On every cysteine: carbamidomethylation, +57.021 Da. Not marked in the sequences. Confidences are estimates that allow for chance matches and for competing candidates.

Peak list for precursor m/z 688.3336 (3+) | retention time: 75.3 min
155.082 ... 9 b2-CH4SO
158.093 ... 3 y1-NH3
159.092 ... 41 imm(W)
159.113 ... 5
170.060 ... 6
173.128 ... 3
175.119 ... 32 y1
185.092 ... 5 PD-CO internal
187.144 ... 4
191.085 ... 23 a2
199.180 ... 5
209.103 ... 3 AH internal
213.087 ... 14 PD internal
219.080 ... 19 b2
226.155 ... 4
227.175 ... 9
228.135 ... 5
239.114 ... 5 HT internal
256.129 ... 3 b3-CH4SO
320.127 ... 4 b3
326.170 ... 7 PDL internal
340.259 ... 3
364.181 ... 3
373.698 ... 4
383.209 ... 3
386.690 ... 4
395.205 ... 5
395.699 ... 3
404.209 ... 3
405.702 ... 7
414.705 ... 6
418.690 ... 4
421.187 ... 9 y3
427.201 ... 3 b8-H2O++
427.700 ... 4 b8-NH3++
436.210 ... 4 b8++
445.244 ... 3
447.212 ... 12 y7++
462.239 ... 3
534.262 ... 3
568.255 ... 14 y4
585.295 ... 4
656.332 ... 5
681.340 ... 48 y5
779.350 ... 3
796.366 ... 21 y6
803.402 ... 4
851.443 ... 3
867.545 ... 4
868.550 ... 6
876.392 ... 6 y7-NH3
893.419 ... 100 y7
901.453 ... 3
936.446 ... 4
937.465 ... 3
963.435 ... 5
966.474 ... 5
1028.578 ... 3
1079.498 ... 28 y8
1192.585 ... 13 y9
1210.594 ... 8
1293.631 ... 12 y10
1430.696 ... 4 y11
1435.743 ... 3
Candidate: M[Oxidation]ATK[Carbamyl]AAHTLWPDLFMDR
Conf.: probable, 85%
Modifications: oxidation on M1 and carbamylation on K4
Precursor mass error: +1.2 ppm
Intensity explained: 74%
Bonds covered: 12 of 16

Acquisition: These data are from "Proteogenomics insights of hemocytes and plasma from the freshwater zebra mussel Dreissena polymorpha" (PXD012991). The sample analysed here came from Dreissena polymorpha. The digesting enzyme was trypsin. Instrument of acquisition: Q Exactive.